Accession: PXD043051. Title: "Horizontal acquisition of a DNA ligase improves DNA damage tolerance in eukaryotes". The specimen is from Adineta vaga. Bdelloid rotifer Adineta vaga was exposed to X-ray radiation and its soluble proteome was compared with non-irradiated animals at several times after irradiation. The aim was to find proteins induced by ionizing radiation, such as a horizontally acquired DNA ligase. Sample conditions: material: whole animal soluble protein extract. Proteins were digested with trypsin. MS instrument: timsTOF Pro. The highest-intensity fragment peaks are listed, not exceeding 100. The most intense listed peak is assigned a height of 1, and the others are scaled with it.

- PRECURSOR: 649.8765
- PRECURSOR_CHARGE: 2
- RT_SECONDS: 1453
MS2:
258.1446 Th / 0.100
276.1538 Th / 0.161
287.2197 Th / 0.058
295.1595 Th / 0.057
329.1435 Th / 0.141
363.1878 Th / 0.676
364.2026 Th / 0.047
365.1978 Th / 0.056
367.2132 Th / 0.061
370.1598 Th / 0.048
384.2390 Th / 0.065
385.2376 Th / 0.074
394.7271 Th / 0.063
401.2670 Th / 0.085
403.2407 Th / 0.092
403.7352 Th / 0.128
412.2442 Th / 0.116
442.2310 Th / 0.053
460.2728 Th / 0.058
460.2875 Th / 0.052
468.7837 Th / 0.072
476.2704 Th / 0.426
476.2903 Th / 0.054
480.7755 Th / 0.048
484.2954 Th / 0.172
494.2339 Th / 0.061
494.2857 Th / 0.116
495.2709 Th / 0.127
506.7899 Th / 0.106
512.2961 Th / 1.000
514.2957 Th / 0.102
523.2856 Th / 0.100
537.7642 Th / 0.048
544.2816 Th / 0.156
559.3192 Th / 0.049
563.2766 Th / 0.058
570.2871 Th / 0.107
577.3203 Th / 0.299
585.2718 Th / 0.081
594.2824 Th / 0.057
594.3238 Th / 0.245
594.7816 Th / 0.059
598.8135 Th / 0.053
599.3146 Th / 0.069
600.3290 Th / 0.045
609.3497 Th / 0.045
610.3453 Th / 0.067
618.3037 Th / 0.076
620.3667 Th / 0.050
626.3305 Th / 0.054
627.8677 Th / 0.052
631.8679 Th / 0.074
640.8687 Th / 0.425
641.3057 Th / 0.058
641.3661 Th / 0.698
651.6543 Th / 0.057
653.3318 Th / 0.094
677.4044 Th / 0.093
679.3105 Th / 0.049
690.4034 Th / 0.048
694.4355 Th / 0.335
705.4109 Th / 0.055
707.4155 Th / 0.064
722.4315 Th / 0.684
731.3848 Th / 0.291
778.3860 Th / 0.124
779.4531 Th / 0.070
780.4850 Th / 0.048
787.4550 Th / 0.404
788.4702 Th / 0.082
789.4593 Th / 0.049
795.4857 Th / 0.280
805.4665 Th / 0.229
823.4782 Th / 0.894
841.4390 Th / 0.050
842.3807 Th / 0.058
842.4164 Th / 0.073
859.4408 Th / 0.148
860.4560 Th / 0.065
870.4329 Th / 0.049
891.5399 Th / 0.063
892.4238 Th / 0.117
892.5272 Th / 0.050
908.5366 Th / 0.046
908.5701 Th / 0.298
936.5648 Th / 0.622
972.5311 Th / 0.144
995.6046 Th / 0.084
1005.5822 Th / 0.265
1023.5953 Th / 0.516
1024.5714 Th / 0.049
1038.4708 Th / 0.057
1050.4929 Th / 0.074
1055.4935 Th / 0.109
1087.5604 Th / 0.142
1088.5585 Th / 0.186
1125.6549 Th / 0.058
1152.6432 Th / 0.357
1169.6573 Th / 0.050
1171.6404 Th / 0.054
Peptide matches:
1. RLNQPLTLSEK, probability 0.99
Modifications: none
Molecular formula: C56H99N17O18
Calculated mass: 1297.7354 Da
Mass error: +2.3 ppm
Share of listed intensity explained: 64%
Cleavages seen: 8 of 10
Neutral mass: 1297.738 Da
Ions assigned: 258.1446 = y2-H2O | 276.1538 = y2 | 363.1878 = y3 | 367.2132 = b3-NH3 | 384.2390 = b3 | 403.2407 = b7-H2O 2+ | 403.7352 = b7-NH3 2+ | 412.2442 = b7 2+ | 460.2728 = b8-NH3 2+ | 468.7837 = b8 2+ | 476.2704 = y4 | 494.2857 = b4-H2O | 495.2709 = b4-NH3 | 512.2961 = b4 | 577.3203 = y5 | 609.3497 = b5 | 640.8687 = parent-H2O 2+ | 641.3661 = parent-NH3 2+ | 690.4034 = y6 | 694.4355 = a6 | 705.4109 = b6-NH3 | 722.4315 = b6 | 787.4550 = y7 | 795.4857 = a7 | 805.4665 = b7-H2O | 823.4782 = b7 | 908.5701 = a8 | 936.5648 = b8 | 995.6046 = a9 | 1005.5822 = b9-H2O | 1023.5953 = b9 | 1152.6432 = b10
Likely also present: NVDLQHANYVK (2+, m/z 650.84): 329.1435 = b3 | 442.2310 = b4 | 523.2856 = y4 | 570.2871 = b5 | 594.3238 = y5 | 731.3848 = y6 | 778.3860 = b7 | 859.4408 = y7 | 892.4238 = b8 | 972.5311 = y8 | 1055.4935 = b9 | 1087.5604 = y9